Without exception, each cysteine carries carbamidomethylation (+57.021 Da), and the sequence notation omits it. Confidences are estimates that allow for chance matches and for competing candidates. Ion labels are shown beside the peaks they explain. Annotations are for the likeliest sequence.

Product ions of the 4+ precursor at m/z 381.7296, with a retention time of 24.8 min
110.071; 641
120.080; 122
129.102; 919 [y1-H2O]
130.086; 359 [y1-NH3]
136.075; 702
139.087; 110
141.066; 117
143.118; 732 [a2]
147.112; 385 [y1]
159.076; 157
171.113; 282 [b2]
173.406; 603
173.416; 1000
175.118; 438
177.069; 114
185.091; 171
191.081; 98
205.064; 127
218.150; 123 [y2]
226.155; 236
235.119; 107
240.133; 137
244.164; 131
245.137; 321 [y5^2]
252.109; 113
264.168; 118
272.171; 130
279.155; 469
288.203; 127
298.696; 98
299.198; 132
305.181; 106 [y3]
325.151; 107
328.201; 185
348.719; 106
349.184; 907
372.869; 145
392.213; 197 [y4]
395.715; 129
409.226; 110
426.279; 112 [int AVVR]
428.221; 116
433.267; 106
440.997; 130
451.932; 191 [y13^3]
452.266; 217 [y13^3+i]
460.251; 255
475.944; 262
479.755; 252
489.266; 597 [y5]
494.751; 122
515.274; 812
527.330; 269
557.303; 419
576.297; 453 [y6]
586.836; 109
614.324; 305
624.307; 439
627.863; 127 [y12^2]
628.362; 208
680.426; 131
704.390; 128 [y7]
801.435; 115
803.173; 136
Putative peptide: VAVVRTPPKSPSSAK (confidence 99%)
Modified residues: none | Formula: C67H118N20O20 | Calculated mass: 1522.8831 Da | Error: +4.0 ppm | Backbone bonds with an ion: 9 of 14 | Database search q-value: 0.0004 | From protein: Microtubule-associated protein tau (MAPT, P10636) | Organism: Homo sapiens | Observed mass: 1522.889 Da

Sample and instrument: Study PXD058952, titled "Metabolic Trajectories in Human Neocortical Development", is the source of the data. The sample was obtained from Homo sapiens. The peptides come from proteins digested with trypsin. Instrument: Orbitrap Fusion; fragmentation: HCD.